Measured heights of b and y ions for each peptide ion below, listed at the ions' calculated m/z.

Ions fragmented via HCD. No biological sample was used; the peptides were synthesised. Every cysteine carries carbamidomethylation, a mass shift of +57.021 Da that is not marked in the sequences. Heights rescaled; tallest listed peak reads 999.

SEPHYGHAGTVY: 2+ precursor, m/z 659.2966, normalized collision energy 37
```text
182.081 [771] [y1]
217.082 [999] [b2]
281.150 [471] [y2]
314.135 [69] [b3]
404.672 [530] [b7^2]
440.191 [247] [b8^2]
451.194 [476] [b4]
468.702 [476] [b9^2]
502.733 [104] [y9^2]
519.225 [141] [b10^2]
551.259 [116] [y10^2]
614.257 [185] [b5]
647.315 [175] [y6]
671.278 [226] [b6]
704.336 [255] [y7]
808.337 [318] [b7]
867.400 [262] [y8]
879.374 [126] [b8]
936.396 [146] [b9]
1004.458 [198] [y9]
1037.443 [75] [b10]
1101.511 [176] [y10]
```

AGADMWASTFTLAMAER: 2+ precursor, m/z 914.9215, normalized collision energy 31
```text
129.066 [28] [b2]
175.119 [180] [y1]
200.103 [81] [b3]
304.162 [23] [y2]
315.130 [229] [b4]
375.199 [78] [y3]
446.170 [130] [b5]
506.239 [135] [y4]
577.276 [116] [y5]
632.250 [163] [b6]
690.360 [115] [y6]
703.287 [130] [b7]
790.319 [24] [b8]
791.408 [255] [y7]
938.476 [210] [y8]
1039.524 [302] [y9]
1126.556 [836] [y10]
1197.593 [999] [y11]
1383.673 [540] [y12]
```

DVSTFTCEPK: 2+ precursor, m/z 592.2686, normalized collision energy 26
```text
147.113 [6] [y1]
215.103 [419] [b2]
244.166 [95] [y2]
302.135 [84] [b3]
373.208 [23] [y3]
391.181 [53] [y6^2]
403.182 [8] [b4]
441.705 [9] [y7^2]
485.221 [76] [y8^2]
533.239 [71] [y4]
550.251 [6] [b5]
634.286 [253] [y5]
781.355 [382] [y6]
882.403 [250] [y7]
969.435 [999] [y8]
```

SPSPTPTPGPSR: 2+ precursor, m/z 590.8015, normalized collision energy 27
```text
175.119 [29] [y1]
185.092 [469] [b2]
272.124 [368] [b3]
307.666 [5] [y6^2]
356.193 [232] [y7^2]
359.204 [19] [y3]
369.177 [38] [b4]
406.717 [102] [y8^2]
416.225 [23] [y4]
455.243 [815] [y9^2]
470.225 [256] [b5]
498.759 [759] [y10^2]
513.278 [392] [y5]
547.285 [256] [y11^2]
567.277 [6] [b6]
614.326 [47] [y6]
668.325 [120] [b7]
711.378 [999] [y7]
812.426 [164] [y8]
822.399 [29] [b9]
909.479 [871] [y9]
996.511 [414] [y10]
1006.484 [15] [b11]
```

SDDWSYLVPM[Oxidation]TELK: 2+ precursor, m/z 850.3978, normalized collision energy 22
```text
147.113 [14] [y1]
203.066 [8] [b2]
260.197 [14] [y2]
318.093 [63] [b3]
389.239 [8] [y3]
490.287 [13] [y4]
504.173 [75] [b4]
591.205 [77] [b5]
637.323 [11] [y5]
691.855 [15] [y11^2]
734.375 [999] [y6]
749.368 [3] [y12^2]
754.268 [73] [b6]
833.444 [312] [y7]
867.352 [172] [b7]
946.528 [243] [y8]
966.420 [234] [b8]
1109.591 [144] [y9]
1196.623 [155] [y10]
1382.702 [7] [y11]
1440.599 [3] [b12]
```

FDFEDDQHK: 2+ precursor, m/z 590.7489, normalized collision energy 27
```text
147.113 [94] [y1]
263.103 [806] [b2]
284.172 [150] [y2]
321.646 [9] [y5^2]
386.167 [33] [y6^2]
410.171 [123] [b3]
412.230 [99] [y3]
459.701 [999] [y7^2]
517.215 [411] [y8^2]
527.257 [149] [y4]
539.214 [44] [b4]
642.284 [423] [y5]
654.241 [21] [b5]
769.268 [18] [b6]
771.327 [373] [y6]
897.326 [10] [b7]
918.395 [542] [y7]
1033.422 [240] [y8]
```

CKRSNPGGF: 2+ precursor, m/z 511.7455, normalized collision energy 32
```text
166.086 [340] [y1]
223.108 [168] [y2]
377.182 [531] [y4]
400.695 [443] [b7^2]
429.206 [420] [b8^2]
646.309 [999] [b5]
800.383 [208] [b7]
857.405 [214] [b8]
```

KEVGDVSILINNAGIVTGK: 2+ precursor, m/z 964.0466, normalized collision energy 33
```text
147.113 [155] [y1]
204.134 [470] [y2]
258.145 [202] [b2]
305.182 [999] [y3]
357.213 [377] [b3]
404.250 [868] [y4]
414.235 [107] [b4]
517.334 [97] [y5]
529.262 [539] [b5]
574.356 [505] [y6]
628.330 [553] [b6]
641.854 [159] [b12^2]
645.393 [254] [y7]
677.372 [174] [b13^2]
705.883 [49] [b14^2]
715.362 [275] [b7]
759.436 [241] [y8]
828.446 [567] [b8]
873.479 [702] [y9]
941.530 [539] [b9]
986.563 [636] [y10]
1054.614 [407] [b10]
1099.647 [779] [y11]
1168.657 [89] [b11]
1212.731 [255] [y12]
1299.763 [611] [y13]
1353.737 [104] [b13]
1398.832 [179] [y14]
1410.759 [264] [b14]
1523.843 [107] [b15]
1570.880 [195] [y16]
1622.911 [52] [b16]
1669.948 [44] [y17]
```

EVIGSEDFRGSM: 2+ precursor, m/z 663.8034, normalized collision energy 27
```text
150.058 [65] [y1]
229.118 [355] [b2]
237.090 [67] [y2]
450.213 [54] [y4]
549.748 [329] [y10^2]
597.281 [128] [y5]
712.308 [177] [y6]
841.351 [163] [y7]
928.383 [181] [y8]
985.404 [999] [y9]
1098.488 [454] [y10]
```

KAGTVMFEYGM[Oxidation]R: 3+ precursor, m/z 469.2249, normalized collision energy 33
```text
175.119 [284] [y1]
257.161 [44] [b3]
271.623 [60] [y4^2]
322.154 [37] [y2]
358.208 [45] [b4]
368.197 [35] [b7^2]
379.176 [741] [y3]
457.277 [799] [b5]
542.239 [999] [y4]
588.317 [884] [b6]
671.282 [605] [y5]
735.386 [338] [b7]
818.350 [331] [y6]
864.428 [136] [b8]
```

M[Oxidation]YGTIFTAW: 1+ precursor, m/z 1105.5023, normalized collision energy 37
```text
205.097 [220] [y1]
276.134 [172] [y2]
311.106 [999] [b2]
368.127 [500] [b3]
377.182 [50] [y3]
469.175 [291] [b4]
582.259 [20] [b5]
637.334 [31] [y5]
```

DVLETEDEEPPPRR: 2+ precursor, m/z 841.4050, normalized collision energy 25
```text
175.119 [219] [y1]
215.103 [75] [b2]
328.187 [92] [b3]
440.735 [446] [y7^2]
457.229 [115] [b4]
498.249 [105] [y8^2]
558.277 [93] [b5]
613.294 [288] [y10^2]
622.378 [999] [y5]
677.815 [36] [y11^2]
687.320 [41] [b6]
734.357 [101] [y12^2]
751.421 [70] [y6]
783.892 [776] [y13^2]
802.346 [230] [b7]
880.464 [310] [y7]
931.389 [133] [b8]
995.490 [24] [y8]
1060.432 [160] [b9]
1507.691 [143] [b13]
```